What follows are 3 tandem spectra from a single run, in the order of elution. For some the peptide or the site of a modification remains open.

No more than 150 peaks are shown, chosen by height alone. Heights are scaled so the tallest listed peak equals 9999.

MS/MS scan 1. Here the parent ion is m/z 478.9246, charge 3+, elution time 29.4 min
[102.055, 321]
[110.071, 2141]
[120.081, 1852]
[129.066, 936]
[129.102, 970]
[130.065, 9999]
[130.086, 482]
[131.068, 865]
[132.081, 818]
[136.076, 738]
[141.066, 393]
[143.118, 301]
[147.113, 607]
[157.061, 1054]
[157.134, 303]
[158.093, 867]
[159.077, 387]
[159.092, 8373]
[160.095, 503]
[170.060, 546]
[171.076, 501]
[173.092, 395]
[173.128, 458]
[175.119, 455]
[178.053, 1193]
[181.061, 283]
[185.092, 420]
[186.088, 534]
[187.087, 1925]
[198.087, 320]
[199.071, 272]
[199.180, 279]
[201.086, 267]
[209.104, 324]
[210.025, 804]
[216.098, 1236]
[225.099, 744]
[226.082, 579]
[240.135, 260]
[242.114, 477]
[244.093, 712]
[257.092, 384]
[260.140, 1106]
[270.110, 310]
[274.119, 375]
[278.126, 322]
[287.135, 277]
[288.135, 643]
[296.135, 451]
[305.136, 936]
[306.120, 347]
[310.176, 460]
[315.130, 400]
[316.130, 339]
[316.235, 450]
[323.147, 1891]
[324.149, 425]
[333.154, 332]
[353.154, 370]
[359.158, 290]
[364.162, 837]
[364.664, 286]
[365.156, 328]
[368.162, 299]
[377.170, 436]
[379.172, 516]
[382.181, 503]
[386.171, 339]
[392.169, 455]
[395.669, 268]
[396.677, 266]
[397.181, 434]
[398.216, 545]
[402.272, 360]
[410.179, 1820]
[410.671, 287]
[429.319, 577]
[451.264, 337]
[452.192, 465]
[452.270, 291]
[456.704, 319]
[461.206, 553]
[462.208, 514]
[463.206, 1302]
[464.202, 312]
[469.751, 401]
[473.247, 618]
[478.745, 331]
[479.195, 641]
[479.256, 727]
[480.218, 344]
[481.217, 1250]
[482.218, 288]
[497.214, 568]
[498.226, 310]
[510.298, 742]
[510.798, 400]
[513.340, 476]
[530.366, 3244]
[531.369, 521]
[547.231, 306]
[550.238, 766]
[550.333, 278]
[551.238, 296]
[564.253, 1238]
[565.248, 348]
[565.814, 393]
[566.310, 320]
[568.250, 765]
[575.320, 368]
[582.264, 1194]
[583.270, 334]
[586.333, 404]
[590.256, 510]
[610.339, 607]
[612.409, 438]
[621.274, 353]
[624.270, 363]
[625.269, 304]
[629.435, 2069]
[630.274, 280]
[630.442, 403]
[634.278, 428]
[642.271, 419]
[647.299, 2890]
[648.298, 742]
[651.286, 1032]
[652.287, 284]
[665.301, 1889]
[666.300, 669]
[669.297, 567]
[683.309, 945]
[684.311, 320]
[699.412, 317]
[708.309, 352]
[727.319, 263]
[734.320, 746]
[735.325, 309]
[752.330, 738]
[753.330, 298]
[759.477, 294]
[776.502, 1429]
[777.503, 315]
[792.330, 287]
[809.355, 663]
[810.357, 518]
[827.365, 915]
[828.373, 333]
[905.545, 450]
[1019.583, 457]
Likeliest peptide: TNAEND(+57.02)FVVLKK
Match confidence: 25%
Could also be: TNAENDFVVLK(+57.02)K, 10%
Precursor neutral mass: 1433.752 Da
Peak labels, assuming the first:
E immonium 102.06
F immonium 120.08
y1-H2O+ 129.10
y1-NH3+ 130.09
y1+ 147.11
b2-H2O+ 198.09
b2-NH3+ 199.07
b2+ 216.10
b3-NH3+ 270.11
b3+ 287.14
p-NH3+++ 473.25
y8++ 510.30
y8++ 13C 510.80
y9-H2O++ 565.81
y10++ 610.34
y7+ 905.55
y8+ 1019.58

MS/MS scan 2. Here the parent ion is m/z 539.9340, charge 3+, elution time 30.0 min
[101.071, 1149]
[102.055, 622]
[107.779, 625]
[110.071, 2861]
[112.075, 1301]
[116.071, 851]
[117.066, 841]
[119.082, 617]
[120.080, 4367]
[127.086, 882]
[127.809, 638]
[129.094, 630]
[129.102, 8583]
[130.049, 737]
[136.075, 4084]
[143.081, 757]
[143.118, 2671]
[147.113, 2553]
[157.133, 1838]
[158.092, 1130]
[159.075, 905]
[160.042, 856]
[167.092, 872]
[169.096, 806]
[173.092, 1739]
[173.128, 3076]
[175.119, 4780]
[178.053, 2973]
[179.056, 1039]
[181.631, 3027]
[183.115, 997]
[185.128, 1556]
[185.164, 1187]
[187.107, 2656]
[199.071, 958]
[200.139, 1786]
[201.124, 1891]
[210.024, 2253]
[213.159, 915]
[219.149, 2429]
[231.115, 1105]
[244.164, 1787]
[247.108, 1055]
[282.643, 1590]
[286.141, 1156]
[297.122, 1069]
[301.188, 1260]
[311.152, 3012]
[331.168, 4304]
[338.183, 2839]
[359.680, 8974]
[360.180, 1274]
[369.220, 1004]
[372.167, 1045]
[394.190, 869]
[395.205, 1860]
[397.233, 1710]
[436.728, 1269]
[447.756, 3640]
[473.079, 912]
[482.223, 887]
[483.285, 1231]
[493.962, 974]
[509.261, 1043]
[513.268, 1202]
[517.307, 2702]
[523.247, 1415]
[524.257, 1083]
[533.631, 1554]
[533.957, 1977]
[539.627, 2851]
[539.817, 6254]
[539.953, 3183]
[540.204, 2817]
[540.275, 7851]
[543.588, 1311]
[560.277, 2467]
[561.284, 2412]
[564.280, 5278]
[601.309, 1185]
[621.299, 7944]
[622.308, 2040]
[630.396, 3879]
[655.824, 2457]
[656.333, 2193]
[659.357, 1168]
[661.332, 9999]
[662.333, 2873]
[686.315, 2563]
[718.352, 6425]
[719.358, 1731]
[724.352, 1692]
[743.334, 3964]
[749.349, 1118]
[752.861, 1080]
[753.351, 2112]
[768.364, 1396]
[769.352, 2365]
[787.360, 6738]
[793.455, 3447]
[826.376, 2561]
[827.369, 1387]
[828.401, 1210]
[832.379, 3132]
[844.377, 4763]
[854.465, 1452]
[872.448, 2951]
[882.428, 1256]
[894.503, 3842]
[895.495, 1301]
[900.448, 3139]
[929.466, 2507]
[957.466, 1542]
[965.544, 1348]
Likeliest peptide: LGERDD(+57.02)TIPPEYR
Match confidence: 20%
Could also be: LGE(+57.02)RDDTIPPEYR, 15%; LGERDDTIPPE(+57.02)YR, 15%; LGERD(+57.02)DTIPPEYR, 15%
Precursor neutral mass: 1616.780 Da
Peak labels, assuming the first:
E immonium 102.06
Y immonium 136.08
a2+ 143.12
y1-NH3+ 158.09
y1+ 175.12
y4++ 282.64
b5++ 286.14
y5++ 331.17
y2+ 338.18
b6++ 372.17
y8++ 524.26
y4+ 564.28
y5+ 661.33
y5+ 13C 662.33
y11++ 724.35
b6+ 743.33
y12++ 752.86
b7-H2O+ 826.38
b7-NH3+ 827.37
b7+ 844.38
a8+ 929.47
b8+ 957.47

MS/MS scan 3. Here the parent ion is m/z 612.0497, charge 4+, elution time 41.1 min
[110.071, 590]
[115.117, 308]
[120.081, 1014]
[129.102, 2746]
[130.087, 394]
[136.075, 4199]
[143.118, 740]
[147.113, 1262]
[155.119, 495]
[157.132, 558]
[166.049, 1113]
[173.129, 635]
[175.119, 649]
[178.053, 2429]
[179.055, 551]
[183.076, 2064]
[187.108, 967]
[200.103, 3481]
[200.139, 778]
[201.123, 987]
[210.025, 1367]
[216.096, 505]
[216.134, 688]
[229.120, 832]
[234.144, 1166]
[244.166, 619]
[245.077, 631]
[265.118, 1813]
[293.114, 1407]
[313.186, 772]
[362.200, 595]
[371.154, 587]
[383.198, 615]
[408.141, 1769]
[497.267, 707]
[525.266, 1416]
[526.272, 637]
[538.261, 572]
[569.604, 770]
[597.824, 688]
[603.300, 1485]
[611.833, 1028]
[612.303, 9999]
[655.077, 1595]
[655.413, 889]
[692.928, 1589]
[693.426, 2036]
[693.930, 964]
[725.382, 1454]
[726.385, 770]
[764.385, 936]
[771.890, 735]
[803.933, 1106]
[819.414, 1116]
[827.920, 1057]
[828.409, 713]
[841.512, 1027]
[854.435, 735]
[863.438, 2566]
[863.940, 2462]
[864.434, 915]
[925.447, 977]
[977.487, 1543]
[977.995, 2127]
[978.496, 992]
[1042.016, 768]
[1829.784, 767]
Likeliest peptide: AQYEDIAQKSK(+58.01)AEAESLYQSK
Match confidence: 35%
Could also be: AQYEDIAQK(+58.01)SKAEAESLYQSK, 35%
Precursor neutral mass: 2444.170 Da
Peak labels, assuming the first:
y1-H2O+ 129.10
y1-NH3+ 130.09
Y immonium 136.08
y1+ 147.11
b2-NH3+ 183.08
b2+ 200.10
y2-H2O+ 216.13
y2+ 234.14
internal IAQ 313.19
y3+ 362.20
internal YED 408.14
y4+ 525.27
y4+ 13C 526.27
y6+ 725.38
y6+ 13C 726.39
y14-NH3++ 819.41
y14++ 827.92
y7+ 854.44
y15++ 863.44
y15++ 13C 863.94
y15++ 13C2 864.43
y8+ 925.45
y17++ 977.49
y17++ 13C 978.00
y17++ 13C2 978.50
y18++ 1042.02

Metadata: The sample originates from Mus musculus. The sample: material: keratinocytes; genotype: Cre-inducible TurboID-MAP3K1 transgenic. Cleaved with trypsin. Which instrument and fragmentation? Orbitrap Eclipse and HCD.